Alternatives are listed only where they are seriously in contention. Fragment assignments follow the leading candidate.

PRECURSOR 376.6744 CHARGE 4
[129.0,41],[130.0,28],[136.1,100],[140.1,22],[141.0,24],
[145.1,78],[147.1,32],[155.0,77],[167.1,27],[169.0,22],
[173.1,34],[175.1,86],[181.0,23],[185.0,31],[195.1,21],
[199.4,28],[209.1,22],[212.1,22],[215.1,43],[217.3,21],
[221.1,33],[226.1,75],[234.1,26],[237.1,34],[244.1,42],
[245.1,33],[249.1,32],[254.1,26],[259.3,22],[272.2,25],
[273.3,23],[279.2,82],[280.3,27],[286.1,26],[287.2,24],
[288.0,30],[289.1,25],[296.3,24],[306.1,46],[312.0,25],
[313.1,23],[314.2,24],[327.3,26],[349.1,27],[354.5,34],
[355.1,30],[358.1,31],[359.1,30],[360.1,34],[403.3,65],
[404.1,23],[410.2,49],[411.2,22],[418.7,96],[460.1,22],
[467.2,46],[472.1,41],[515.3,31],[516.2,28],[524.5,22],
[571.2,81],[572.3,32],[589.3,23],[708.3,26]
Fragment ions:
  175.1 y(1)
  306.1 y(2)
  403.3 y(3)
  173.1 b(2)
  244.1 b(3)
  155.0 b(2)-H2O
  145.1 a(2)
  418.7 b(8) 2+ or y(7)-H3PO4 2+
  404.1 y(3) M+1
Match: ATAPQTQHVS[Phospho]PMR
Estimated probability: 60%
Alternatives: ATAPQT[Phospho]QHVSPMR - 30%
These differ only in where the modification sits.
Organism: Mus musculus | Precursor neutral mass: 1502.668 Da

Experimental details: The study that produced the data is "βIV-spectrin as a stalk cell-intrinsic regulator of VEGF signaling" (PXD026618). The material is from Mus musculus. Which instrument? Orbitrap Fusion Lumos. Fragment m/z values are accurate only to about 0.5.